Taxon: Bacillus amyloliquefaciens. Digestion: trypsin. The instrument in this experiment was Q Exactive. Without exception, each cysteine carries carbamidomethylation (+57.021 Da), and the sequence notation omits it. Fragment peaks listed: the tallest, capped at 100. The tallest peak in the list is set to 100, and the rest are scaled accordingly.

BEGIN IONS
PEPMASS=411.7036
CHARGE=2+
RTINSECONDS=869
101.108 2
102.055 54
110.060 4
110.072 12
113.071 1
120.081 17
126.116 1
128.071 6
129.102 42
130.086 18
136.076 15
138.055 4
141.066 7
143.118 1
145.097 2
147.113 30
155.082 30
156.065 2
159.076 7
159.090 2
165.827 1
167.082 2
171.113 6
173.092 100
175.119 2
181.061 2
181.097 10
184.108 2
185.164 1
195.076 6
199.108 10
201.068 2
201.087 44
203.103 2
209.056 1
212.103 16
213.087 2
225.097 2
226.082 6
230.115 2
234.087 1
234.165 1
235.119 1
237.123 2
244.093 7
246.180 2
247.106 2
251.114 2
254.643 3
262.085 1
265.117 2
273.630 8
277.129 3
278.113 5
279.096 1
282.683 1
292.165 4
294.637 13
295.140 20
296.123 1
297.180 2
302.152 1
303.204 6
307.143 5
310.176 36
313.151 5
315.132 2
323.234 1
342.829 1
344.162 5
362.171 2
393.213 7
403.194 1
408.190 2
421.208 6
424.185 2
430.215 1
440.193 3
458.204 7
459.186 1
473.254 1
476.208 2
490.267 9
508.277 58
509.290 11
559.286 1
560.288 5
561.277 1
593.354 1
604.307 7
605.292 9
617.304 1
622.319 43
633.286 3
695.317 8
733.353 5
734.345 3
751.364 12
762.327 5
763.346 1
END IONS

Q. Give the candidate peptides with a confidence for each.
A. AENPTYK
P(correct): 98%
Also possible: -

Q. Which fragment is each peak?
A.
  173.092 a2
  508.277 y4
  102.055 imm E
  201.087 b2
  622.319 y5
  129.102 y1-H2O
  310.176 y2
  147.113 y1
  295.140 internal NPT-H2O
  130.086 y1-NH3
  212.103 internal NP
  136.076 imm Y
  751.364 y6
  199.108 internal PT
  181.097 internal PT-H2O
  605.292 y5-NH3
  490.267 y4-H2O
  393.213 y3-H2O
  604.307 y5-H2O
  244.093 internal EN
  226.082 internal EN-H2O
  171.113 internal PT-CO
  313.151 internal NPT
  344.162 internal PTY-H2O
  733.353 y6-H2O
  292.165 y2-H2O
  254.643 y4^2
  184.108 internal NP-CO
  237.123 internal TY-CO
  315.132 b3
  362.171 internal PTY
  265.117 internal TY
  101.108 imm K
  247.106 internal TY-H2O
  403.194 p-NH3^2

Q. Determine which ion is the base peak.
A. The ion a2 gives the peak at m/z 173.092; it corresponds to the first 2 residues (AE), charge 1+, minus CO.